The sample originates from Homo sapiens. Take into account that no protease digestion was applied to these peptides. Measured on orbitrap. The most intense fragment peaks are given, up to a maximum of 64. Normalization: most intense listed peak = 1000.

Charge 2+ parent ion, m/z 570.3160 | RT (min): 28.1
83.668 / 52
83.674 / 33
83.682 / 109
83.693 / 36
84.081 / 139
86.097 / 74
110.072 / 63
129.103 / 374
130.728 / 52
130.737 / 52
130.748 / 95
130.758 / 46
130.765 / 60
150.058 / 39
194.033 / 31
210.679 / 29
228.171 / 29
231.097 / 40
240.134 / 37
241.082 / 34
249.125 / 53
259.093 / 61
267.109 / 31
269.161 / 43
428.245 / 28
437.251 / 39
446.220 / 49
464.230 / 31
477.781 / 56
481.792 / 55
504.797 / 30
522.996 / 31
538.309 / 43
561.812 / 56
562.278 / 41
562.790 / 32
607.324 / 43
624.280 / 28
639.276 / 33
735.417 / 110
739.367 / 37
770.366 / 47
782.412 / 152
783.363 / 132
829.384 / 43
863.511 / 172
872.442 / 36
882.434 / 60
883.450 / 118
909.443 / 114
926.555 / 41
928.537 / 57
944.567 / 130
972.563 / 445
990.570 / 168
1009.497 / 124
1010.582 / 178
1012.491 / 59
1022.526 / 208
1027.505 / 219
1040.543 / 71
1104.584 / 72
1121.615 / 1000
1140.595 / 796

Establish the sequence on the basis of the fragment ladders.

Charge 2+ and m/z 570.3160 put the neutral mass of the precursor at 1138.617 Da.

Start at 19.018 (water plus a proton) and follow the y series from the C-terminus:
y1 150.058: +131.040 = M
y2 249.125: +99.067 = V
y ion 607.324: +358.199 = residues not identified by this step
y ion 735.417: +128.093 = K
y ion 863.511: +128.094 = K
y ion 1010.582: +147.071 = F
Last y -> MH+ (whole peptide): 129.04 = E

That gives EFKK{358.199}VM; these steps do not settle the rest.

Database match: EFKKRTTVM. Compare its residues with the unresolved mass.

Gap 358.199 -> RTT (358.196)
The peptide's calculated mass is 1138.617 Da.

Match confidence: 99%
Identified fragments:
- y1 +M, 150.058
- y2 +V, 249.125
- y5 +RTT, 607.324
- y6 +K, 735.417
- y7 +K, 863.511
- y8 +F, 1010.582
- b8, 990.570
- b7-H2O++, 437.251
- b8-H2O, 972.563
- Imm-K-NH3, 84.081